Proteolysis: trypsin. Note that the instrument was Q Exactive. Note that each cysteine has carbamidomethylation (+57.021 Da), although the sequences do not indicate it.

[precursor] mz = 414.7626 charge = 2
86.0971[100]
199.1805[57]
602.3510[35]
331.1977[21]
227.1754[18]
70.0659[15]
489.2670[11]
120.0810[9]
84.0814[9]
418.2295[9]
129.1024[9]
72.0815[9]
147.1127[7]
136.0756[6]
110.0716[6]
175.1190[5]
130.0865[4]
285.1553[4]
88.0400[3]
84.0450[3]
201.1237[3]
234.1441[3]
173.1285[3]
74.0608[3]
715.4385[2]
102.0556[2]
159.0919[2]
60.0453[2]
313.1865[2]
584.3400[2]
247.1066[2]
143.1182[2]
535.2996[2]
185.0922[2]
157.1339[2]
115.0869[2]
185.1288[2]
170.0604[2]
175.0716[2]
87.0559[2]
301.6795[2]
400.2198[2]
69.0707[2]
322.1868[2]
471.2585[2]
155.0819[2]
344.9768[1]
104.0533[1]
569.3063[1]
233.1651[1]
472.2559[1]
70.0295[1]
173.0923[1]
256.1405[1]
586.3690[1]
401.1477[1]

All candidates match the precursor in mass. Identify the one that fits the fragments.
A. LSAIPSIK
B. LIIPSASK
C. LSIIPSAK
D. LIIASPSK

Answer D: LIIASPSK.

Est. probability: 99%
Ion assignments:
ion	m/z
Imm-S	60.05
Imm-P	70.07
Imm-K-NH3	84.08
Imm-L/I	86.10
y1-H2O	129.10
y1-NH3	130.09
y1	147.11
int(IA-CO)	157.13
int(SP)	185.09
int(IA)	185.13
a2	199.18
b2	227.18
y2	234.14
y6(2+)	301.68
y3-H2O	313.19
y3	331.20
y4-H2O	400.22
y4	418.23
y5-H2O	471.26
y5	489.27
y6-H2O	584.34
y6	602.35
y7	715.44